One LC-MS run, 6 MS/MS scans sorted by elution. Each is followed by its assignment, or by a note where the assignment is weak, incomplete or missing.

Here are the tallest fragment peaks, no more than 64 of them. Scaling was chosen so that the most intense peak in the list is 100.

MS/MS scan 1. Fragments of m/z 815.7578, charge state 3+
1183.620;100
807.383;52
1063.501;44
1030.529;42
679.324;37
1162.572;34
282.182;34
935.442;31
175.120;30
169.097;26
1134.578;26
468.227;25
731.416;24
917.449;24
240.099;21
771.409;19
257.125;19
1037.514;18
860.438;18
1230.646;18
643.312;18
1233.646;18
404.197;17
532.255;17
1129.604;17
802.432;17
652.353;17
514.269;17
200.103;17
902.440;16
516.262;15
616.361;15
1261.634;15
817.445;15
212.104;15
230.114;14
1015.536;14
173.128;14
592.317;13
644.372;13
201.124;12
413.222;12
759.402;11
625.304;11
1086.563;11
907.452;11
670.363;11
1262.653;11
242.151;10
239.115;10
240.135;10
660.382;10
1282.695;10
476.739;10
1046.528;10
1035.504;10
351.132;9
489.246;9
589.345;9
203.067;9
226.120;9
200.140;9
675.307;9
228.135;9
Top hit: LRDMYQQQVVPALMKEFGYK at M+1
Confidence in the match: 99%
Formula: C111H174N28O30S2
Matched intensity: 62%
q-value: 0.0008
Species: Nitrospira moscoviensis
Order taken from the database: L1-D3, F17-K20
Explained peaks:
1183.620;100 = y10
807.383;52 = b6
1063.501;44 = b8
1030.529;42 = y17^2
679.324;37 = b5
1162.572;34 = b9
282.182;34 = int PAL
935.442;31 = b7
175.120;30 = unassigned
169.097;26 = int PA
1134.578;26 = a9
468.227;25 = b7^2
731.416;24 = unassigned
917.449;24 = unassigned
240.099;21 = unassigned
771.409;19 = y6
257.125;19 = int QQ
1037.514;18 = unassigned
860.438;18 = unassigned
1230.646;18 = unassigned
643.312;18 = y5
1233.646;18 = a10
404.197;17 = b6^2
532.255;17 = b8^2
1129.604;17 = unassigned
802.432;17 = unassigned
652.353;17 = unassigned
514.269;17 = y4
200.103;17 = unassigned
902.440;16 = y7
516.262;15 = b4
616.361;15 = unassigned
1261.634;15 = b10
817.445;15 = unassigned
212.104;15 = unassigned
230.114;14 = unassigned
1015.536;14 = y8
173.128;14 = unassigned
592.317;13 = y10^2
644.372;13 = unassigned
201.124;12 = unassigned
413.222;12 = int PALM
759.402;11 = unassigned
625.304;11 = y5-18
1086.563;11 = y9
907.452;11 = a7
670.363;11 = int PALMKE
1262.653;11 = unassigned
242.151;10 = unassigned
239.115;10 = unassigned
240.135;10 = unassigned
660.382;10 = unassigned
1282.695;10 = y11
476.739;10 = unassigned
1046.528;10 = unassigned
1035.504;10 = a8
351.132;9 = unassigned
489.246;9 = unassigned
589.345;9 = unassigned
203.067;9 = unassigned
226.120;9 = unassigned
200.140;9 = int QV-28
675.307;9 = unassigned
228.135;9 = int QV

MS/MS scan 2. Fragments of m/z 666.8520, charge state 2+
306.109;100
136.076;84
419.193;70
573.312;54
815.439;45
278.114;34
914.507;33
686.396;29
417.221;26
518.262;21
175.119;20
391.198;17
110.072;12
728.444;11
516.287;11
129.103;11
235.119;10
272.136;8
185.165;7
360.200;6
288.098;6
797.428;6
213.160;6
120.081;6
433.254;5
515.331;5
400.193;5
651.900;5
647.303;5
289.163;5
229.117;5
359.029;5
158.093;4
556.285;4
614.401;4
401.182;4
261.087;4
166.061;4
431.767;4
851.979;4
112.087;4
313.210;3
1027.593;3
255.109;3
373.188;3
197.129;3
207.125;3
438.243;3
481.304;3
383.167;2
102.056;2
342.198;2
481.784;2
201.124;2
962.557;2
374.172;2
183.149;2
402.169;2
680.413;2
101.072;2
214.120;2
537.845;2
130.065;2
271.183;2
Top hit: [+27.9949]-NYLVELGVGANR
Confidence in the match: 85%
Formula: C58H93N17O19
Error: +4.6 ppm
Matched intensity: 83%
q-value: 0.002
Species: Nitrospira moscoviensis
Order taken from the database: N1-Y2
Explained peaks:
306.109;100 = b2
136.076;84 = Imm-Y
419.193;70 = b3
573.312;54 = y6
815.439;45 = y8
278.114;34 = a2
914.507;33 = y9
686.396;29 = y7
417.221;26 = y4
518.262;21 = b4
175.119;20 = y1
391.198;17 = a3
110.072;12 = unassigned
728.444;11 = unassigned
516.287;11 = y5
129.103;11 = unassigned
235.119;10 = unassigned
272.136;8 = y2-17
185.165;7 = int LV-28
360.200;6 = y3
288.098;6 = b2-18
797.428;6 = y8-18
213.160;6 = int LV
120.081;6 = unassigned
433.254;5 = unassigned
515.331;5 = unassigned
400.193;5 = y4-17
651.900;5 = unassigned
647.303;5 = b5
289.163;5 = y2
229.117;5 = int VE
359.029;5 = unassigned
158.093;4 = y1-17
556.285;4 = y6-17
614.401;4 = unassigned
401.182;4 = b3-18
261.087;4 = unassigned
166.061;4 = unassigned
431.767;4 = unassigned
851.979;4 = unassigned
112.087;4 = Imm-R-17
313.210;3 = unassigned
1027.593;3 = y10
255.109;3 = unassigned
373.188;3 = unassigned
197.129;3 = unassigned
207.125;3 = unassigned
438.243;3 = unassigned
481.304;3 = unassigned
383.167;2 = unassigned
102.056;2 = Imm-E
342.198;2 = unassigned
481.784;2 = unassigned
201.124;2 = int VE-28
962.557;2 = unassigned
374.172;2 = unassigned
183.149;2 = unassigned
402.169;2 = b3-17
680.413;2 = unassigned
101.072;2 = unassigned
214.120;2 = int GVG
537.845;2 = unassigned
130.065;2 = unassigned
271.183;2 = unassigned

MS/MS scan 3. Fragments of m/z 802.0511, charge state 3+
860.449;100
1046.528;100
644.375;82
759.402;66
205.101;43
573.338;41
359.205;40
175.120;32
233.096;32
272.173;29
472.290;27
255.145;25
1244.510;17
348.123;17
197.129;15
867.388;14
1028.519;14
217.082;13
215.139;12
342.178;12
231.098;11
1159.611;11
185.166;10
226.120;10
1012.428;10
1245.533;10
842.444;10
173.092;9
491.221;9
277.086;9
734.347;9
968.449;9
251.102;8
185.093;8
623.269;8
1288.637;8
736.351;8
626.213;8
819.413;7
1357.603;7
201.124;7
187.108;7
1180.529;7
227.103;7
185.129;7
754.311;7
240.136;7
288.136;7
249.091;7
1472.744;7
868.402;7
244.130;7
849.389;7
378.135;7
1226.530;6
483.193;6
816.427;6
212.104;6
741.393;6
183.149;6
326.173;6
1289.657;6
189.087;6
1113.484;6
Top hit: MTDYDKLTM[+15.9949]EIWTDATISPR at M+1
Confidence in the match: 99%
Formula: C104H163N25O36S2
Matched intensity: 83%
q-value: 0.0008
Species: Nitrospira moscoviensis
Order taken from the database: M1-T2, Y4-D5, M9-E10
Explained peaks:
860.449;100 = y8
1046.528;100 = y9
644.375;82 = y6
759.402;66 = y7
205.101;43 = a2
573.338;41 = y5
359.205;40 = y3
175.120;32 = y1
233.096;32 = b2
272.173;29 = y2
472.290;27 = y4
255.145;25 = y2-17
1244.510;17 = b10
348.123;17 = b3
197.129;15 = int LT-18
867.388;14 = b7
1028.519;14 = y17^2
217.082;13 = int TD
215.139;12 = int LT
342.178;12 = y3-17
231.098;11 = unassigned
1159.611;11 = y10
185.166;10 = unassigned
226.120;10 = unassigned
1012.428;10 = unassigned
1245.533;10 = unassigned
842.444;10 = y8-18
173.092;9 = int AT
491.221;9 = int LTM[+15.9949]E
277.086;9 = int M[+15.9949]E
734.347;9 = unassigned
968.449;9 = b8
251.102;8 = unassigned
185.093;8 = int SP
623.269;8 = unassigned
1288.637;8 = unassigned
736.351;8 = unassigned
626.213;8 = b5
819.413;7 = unassigned
1357.603;7 = b11
201.124;7 = int IS
187.108;7 = unassigned
1180.529;7 = b10-64
227.103;7 = unassigned
185.129;7 = unassigned
754.311;7 = b6
240.136;7 = unassigned
288.136;7 = int WT
249.091;7 = int TM[+15.9949]
1472.744;7 = y13-64
868.402;7 = unassigned
244.130;7 = int DK
849.389;7 = b7-18
378.135;7 = int TM[+15.9949]E
1226.530;6 = unassigned
483.193;6 = unassigned
816.427;6 = unassigned
212.104;6 = unassigned
741.393;6 = y7-18
183.149;6 = unassigned
326.173;6 = unassigned
1289.657;6 = unassigned
189.087;6 = int TD-28
1113.484;6 = unassigned

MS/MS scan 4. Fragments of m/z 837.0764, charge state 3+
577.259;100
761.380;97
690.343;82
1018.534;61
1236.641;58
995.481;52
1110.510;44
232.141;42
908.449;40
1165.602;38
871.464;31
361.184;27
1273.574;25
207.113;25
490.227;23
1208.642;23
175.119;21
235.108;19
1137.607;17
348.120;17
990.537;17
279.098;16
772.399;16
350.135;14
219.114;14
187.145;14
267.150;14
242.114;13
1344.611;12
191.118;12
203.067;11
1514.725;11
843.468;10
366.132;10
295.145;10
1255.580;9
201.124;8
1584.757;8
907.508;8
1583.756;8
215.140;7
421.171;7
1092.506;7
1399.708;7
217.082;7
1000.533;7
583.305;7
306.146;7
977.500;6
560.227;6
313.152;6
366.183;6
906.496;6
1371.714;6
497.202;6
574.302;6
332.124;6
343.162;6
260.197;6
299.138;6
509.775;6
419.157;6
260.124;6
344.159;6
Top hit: SATAGLRDVFFAYDSFAISEEGR
Confidence in the match: 99%
Formula: C112H165N29O37
Error: +6.1 ppm
Matched intensity: 94%
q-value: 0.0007
Species: Nitrospira moscoviensis
Order taken from the database: S1-T3, A4-D8
Explained peaks:
577.259;100 = y5
761.380;97 = y7
690.343;82 = y6
1018.534;61 = b10
1236.641;58 = b12
995.481;52 = y9
1110.510;44 = y10
232.141;42 = y2
908.449;40 = y8
1165.602;38 = b11
871.464;31 = b9
361.184;27 = y3
1273.574;25 = y11
207.113;25 = int AY-28
490.227;23 = y4
1208.642;23 = a12
175.119;21 = y1
235.108;19 = int AY
1137.607;17 = a11
348.120;17 = int YDS-18
990.537;17 = a10
279.098;16 = int YD
772.399;16 = b8
350.135;14 = int AYD
219.114;14 = int FA
187.145;14 = unassigned
267.150;14 = int FF-28
242.114;13 = b3-18
1344.611;12 = y12
191.118;12 = int FA-28
203.067;11 = int DS
1514.725;11 = b14
843.468;10 = a9
366.132;10 = int YDS
295.145;10 = int FF
1255.580;9 = unassigned
201.124;8 = int IS
1584.757;8 = b15-18 isotope
907.508;8 = unassigned
1583.756;8 = b15-18
215.140;7 = unassigned
421.171;7 = int DSFA
1092.506;7 = y10-18
1399.708;7 = b13
217.082;7 = int SE
1000.533;7 = b10-18
583.305;7 = b11^2
306.146;7 = int SFA
977.500;6 = unassigned
560.227;6 = y5-17
313.152;6 = b4-18
366.183;6 = int FFA
906.496;6 = unassigned
1371.714;6 = a13
497.202;6 = int FAYD
574.302;6 = b11-18^2
332.124;6 = unassigned
343.162;6 = unassigned
260.197;6 = unassigned
299.138;6 = unassigned
509.775;6 = b10^2
419.157;6 = unassigned
260.124;6 = b3
344.159;6 = y3-17

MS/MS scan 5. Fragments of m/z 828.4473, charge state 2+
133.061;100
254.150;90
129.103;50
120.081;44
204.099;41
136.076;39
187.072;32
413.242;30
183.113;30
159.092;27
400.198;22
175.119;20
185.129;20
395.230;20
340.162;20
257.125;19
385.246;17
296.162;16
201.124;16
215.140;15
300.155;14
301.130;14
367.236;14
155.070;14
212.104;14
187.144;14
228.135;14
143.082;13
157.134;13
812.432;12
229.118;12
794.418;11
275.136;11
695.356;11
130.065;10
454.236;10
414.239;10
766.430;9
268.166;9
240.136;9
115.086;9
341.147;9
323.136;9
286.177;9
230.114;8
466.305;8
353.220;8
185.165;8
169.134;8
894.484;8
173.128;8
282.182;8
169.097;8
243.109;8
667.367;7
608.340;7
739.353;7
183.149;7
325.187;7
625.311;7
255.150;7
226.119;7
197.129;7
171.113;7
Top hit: [+27.9949]-VTALVNWVQQTLAAN
Confidence in the match: 50%
Explained peaks:
133.061;100 = y1
254.150;90 = unassigned
129.103;50 = unassigned
120.081;44 = unassigned
204.099;41 = y2
136.076;39 = unassigned
187.072;32 = y2-17
413.242;30 = b4
183.113;30 = unassigned
159.092;27 = Imm-W
400.198;22 = int VNW
175.119;20 = unassigned
185.129;20 = unassigned
395.230;20 = b4-18
340.162;20 = unassigned
257.125;19 = y3-18
385.246;17 = a4
296.162;16 = unassigned
201.124;16 = a2
215.140;15 = unassigned
300.155;14 = b3
301.130;14 = unassigned
367.236;14 = unassigned
155.070;14 = unassigned
212.104;14 = unassigned
187.144;14 = unassigned
228.135;14 = unassigned
143.082;13 = unassigned
157.134;13 = unassigned
812.432;12 = b7
229.118;12 = b2
794.418;11 = b7-18
275.136;11 = y3
695.356;11 = unassigned
130.065;10 = unassigned
454.236;10 = unassigned
414.239;10 = int QTLA
766.430;9 = unassigned
268.166;9 = int TAL-18
240.136;9 = unassigned
115.086;9 = unassigned
341.147;9 = unassigned
323.136;9 = unassigned
286.177;9 = int TAL
230.114;8 = unassigned
466.305;8 = unassigned
353.220;8 = unassigned
185.165;8 = unassigned
169.134;8 = unassigned
894.484;8 = b8-17
173.128;8 = unassigned
282.182;8 = unassigned
169.097;8 = unassigned
243.109;8 = unassigned
667.367;7 = unassigned
608.340;7 = b6-18
739.353;7 = unassigned
183.149;7 = unassigned
325.187;7 = unassigned
625.311;7 = unassigned
255.150;7 = unassigned
226.119;7 = unassigned
197.129;7 = unassigned
171.113;7 = unassigned

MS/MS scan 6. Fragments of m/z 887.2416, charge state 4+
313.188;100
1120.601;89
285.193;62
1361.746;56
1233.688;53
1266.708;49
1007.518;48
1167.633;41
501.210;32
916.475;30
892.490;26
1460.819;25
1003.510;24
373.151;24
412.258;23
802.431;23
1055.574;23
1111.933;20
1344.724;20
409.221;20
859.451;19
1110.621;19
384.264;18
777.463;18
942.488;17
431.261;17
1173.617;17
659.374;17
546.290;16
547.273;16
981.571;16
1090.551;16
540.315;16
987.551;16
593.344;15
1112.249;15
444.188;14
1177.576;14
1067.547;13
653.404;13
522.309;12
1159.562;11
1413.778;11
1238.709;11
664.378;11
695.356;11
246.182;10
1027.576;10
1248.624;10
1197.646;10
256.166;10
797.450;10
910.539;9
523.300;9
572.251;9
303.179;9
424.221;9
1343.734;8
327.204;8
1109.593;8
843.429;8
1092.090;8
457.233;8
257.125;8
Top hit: LVTELDDRLPPIAGDEDRLVQVLTNLLDNAVK at M+1
Confidence in the match: 90%
Formula: C155H262N42O52
Matched intensity: 14%
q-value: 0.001
Species: Nitrospira moscoviensis
Order taken from the database: L1-R8, P10-I12, A13-R18, L19-V20, V22-L23, T24-L26, N29-A30, V31-K32
Explained peaks:
313.188;100 = unassigned
1120.601;89 = unassigned
285.193;62 = unassigned
1361.746;56 = unassigned
1233.688;53 = unassigned
1266.708;49 = unassigned
1007.518;48 = unassigned
1167.633;41 = unassigned
501.210;32 = unassigned
916.475;30 = unassigned
892.490;26 = unassigned
1460.819;25 = unassigned
1003.510;24 = b18^2
373.151;24 = unassigned
412.258;23 = unassigned
802.431;23 = unassigned
1055.574;23 = b9
1111.933;20 = unassigned
1344.724;20 = unassigned
409.221;20 = unassigned
859.451;19 = unassigned
1110.621;19 = unassigned
384.264;18 = unassigned
777.463;18 = unassigned
942.488;17 = b8
431.261;17 = y4
1173.617;17 = b21^2
659.374;17 = y6
546.290;16 = y5
547.273;16 = unassigned
981.571;16 = unassigned
1090.551;16 = unassigned
540.315;16 = unassigned
987.551;16 = y9
593.344;15 = unassigned
1112.249;15 = unassigned
444.188;14 = unassigned
1177.576;14 = unassigned
1067.547;13 = unassigned
653.404;13 = unassigned
522.309;12 = unassigned
1159.562;11 = unassigned
1413.778;11 = unassigned
1238.709;11 = unassigned
664.378;11 = y12^2
695.356;11 = unassigned
246.182;10 = y2
1027.576;10 = a9
1248.624;10 = unassigned
1197.646;10 = unassigned
256.166;10 = unassigned
797.450;10 = unassigned
910.539;9 = unassigned
523.300;9 = unassigned
572.251;9 = unassigned
303.179;9 = unassigned
424.221;9 = unassigned
1343.734;8 = unassigned
327.204;8 = unassigned
1109.593;8 = b20^2
843.429;8 = unassigned
1092.090;8 = y20^2
457.233;8 = unassigned
257.125;8 = unassigned

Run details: The material is from Nitrospira moscoviensis. Sample conditions: strain: M-1; genome: NZ_CP011801.1; material: cells; medium: NOB mineral salts medium with nitrite; setting: membrane bioreactor, steady state; extract: membrane protein fraction (DDM solubilised). Protease for the digest: trypsin. Spectra were acquired on Q Exactive.